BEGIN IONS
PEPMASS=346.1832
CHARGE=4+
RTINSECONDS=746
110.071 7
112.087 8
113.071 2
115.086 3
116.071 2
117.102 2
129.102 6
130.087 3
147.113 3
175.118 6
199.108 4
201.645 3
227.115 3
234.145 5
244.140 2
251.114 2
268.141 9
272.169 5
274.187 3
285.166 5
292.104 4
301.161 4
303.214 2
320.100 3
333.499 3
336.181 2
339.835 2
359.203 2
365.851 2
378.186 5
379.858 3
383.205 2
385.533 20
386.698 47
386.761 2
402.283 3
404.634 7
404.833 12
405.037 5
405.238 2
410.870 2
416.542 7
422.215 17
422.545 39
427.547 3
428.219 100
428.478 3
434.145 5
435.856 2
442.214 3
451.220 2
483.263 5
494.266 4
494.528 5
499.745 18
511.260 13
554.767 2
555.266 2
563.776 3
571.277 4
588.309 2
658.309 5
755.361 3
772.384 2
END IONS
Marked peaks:
112.09 imm(R-NH3)
175.12 y1+
272.17 y2+
285.17 int QR
333.50 y8+++
378.19 y6-NH3++
383.21 int RPE
385.53 y9+++
386.70 y6++
428.22 y10+++
442.21 y7-H2O++
451.22 y7++
499.75 y8++
511.26 int QRPE
571.28 y4-NH3+
588.31 y4+
658.31 y5-NH3+
755.36 y6-NH3+
772.38 y6+
Peptide candidates:
1. VQRPEPSC(+57.02)RPR (secure, 99%)
PTMs: carbamidomethylation on C8
Formula: C56H96N22O17S
Theoretical neutral mass: 1380.7045 Da
Explained intensity: 54%
Precursor neutral mass: 1380.704 Da

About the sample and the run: The study covers Homo sapiens and Mus musculus. For digestion, trypsin was used. The fragments were produced by HCD.